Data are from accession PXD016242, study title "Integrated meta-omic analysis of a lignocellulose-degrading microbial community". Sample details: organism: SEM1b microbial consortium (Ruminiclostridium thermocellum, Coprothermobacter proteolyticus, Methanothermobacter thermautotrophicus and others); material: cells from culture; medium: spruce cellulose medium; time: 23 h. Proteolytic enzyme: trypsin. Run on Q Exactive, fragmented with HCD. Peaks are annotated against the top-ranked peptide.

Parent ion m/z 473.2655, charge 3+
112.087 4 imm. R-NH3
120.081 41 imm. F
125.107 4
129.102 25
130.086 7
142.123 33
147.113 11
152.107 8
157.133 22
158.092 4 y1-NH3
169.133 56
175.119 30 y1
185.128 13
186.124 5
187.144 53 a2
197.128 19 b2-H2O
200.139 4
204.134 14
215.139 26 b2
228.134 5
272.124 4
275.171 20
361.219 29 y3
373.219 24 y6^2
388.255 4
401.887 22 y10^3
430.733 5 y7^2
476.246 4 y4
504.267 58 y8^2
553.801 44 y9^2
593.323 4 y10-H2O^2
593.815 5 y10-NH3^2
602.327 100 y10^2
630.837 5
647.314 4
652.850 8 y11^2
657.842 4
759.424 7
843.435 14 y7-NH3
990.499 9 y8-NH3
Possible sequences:
1. ITPVFDRIDSVR	firm, 99%
Modified residues: none | Chemical formula: C63H104N18O19 | Calculated monoisotopic mass: 1416.7725 Da | Precursor error: +1.5 ppm | Intensity explained: 66% | Bonds covered: 9 of 11 | From protein: Aluminum resistance family protein (Cthe_0794, A3DDK0) | Position in protein: 30-41 | Measured neutral mass: 1416.775 Da